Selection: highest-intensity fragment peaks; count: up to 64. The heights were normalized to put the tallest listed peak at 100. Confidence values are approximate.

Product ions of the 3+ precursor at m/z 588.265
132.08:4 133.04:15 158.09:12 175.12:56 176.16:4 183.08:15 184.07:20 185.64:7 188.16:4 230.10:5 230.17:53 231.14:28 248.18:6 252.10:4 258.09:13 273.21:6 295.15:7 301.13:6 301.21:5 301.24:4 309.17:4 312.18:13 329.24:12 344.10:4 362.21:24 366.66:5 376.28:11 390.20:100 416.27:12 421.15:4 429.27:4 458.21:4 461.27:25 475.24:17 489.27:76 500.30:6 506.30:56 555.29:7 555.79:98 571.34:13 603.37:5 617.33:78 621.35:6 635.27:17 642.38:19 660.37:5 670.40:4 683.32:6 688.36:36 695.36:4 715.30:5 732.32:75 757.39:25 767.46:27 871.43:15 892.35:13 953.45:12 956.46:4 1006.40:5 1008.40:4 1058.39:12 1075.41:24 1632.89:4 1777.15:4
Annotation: imm. C(cam) 133.04, y1-NH3 158.09, y1 175.12, int(S(-18.01)N) 184.07, int(C(+57.02)P-CO) 230.10, whole tag 230.17, int(C(+57.02)P) 258.09, y2-NH3 295.15, int(YH) 301.13, y2 312.18, int(S(-18.01)NC(+57.02)) 344.10, a1 362.21, y5^2 366.66, b1 390.20, int(PC(+57.02)Y) 421.15, y3-NH3 458.21, a2 461.27, y3 475.24, b2 489.27, b3 617.33, y4 635.27, a4 660.37, b4 688.36, y5-NH3 715.30, y5 732.32, b5 757.39, b6 871.43, y6 892.35, y7 1006.40, y8-NH3 1058.39, y8 1075.41
Top candidate: (+229.16)-C(+57.02)VQAS(-18.01)NC(+57.02)PC(+57.02)YHR - 0.90
Molecular formula: C69[13C]4H112N23[15N]O21S3
Intensity explained: 65%
Bonds covered: 11 of 11
Source protein: Mucin-5AC (MUC5AC, P98088)
Residues: 755-766
Taxon: Homo sapiens
Observed mass: 1761.773 Da
Stretches of unproven order: none

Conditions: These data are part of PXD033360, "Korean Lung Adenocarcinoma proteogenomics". In terms of species, the sample is from Homo sapiens. Experimental condition: material: lung tissue; clinical group: never-smoker lung adenocarcinoma without EGFR or ALK alteration; extract: tryptic peptides, high-pH reversed-phase fraction, global proteome; fraction: 8. Protease used: trypsin. Precursors were fragmented using HCD; instrument: Q Exactive.